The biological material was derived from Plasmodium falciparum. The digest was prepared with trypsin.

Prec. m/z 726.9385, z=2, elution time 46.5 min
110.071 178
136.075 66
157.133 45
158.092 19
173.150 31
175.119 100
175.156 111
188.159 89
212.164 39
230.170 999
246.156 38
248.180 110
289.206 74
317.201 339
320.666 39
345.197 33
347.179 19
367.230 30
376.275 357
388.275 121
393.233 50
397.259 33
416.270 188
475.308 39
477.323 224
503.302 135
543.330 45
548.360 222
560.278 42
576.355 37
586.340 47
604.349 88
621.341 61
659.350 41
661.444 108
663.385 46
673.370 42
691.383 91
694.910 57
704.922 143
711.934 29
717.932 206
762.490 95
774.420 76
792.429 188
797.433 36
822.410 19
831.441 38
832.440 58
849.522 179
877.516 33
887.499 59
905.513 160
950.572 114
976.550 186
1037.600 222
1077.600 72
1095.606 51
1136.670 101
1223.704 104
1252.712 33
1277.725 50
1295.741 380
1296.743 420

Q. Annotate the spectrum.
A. 376.28 (y1), 477.32 (y2), 548.36 (y3), 661.44 (y4), 762.49 (y5), 849.52 (y6), 950.57 (y7), 1037.60 (y8), 1136.67 (y9), 317.20 (b1), 416.27 (b2), 503.30 (b3), 604.35 (b4), 691.38 (b5), 792.43 (b6), 905.51 (b7), 976.55 (b8), 1077.60 (b9), 586.34 (b4-H2O), 673.37 (b5-H2O), 774.42 (b6-H2O), 887.50 (b7-H2O), 289.21 (a1), 388.28 (a2), 475.31 (a3), 576.36 (a4), 663.39 (a5), 877.52 (a7), 717.93 (precursor-H2O 2+), 230.17 (cleaved tag)

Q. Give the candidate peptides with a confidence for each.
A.
1. [+229.1629]-SVSTSTLATK[+229.1629] (prob. 99%)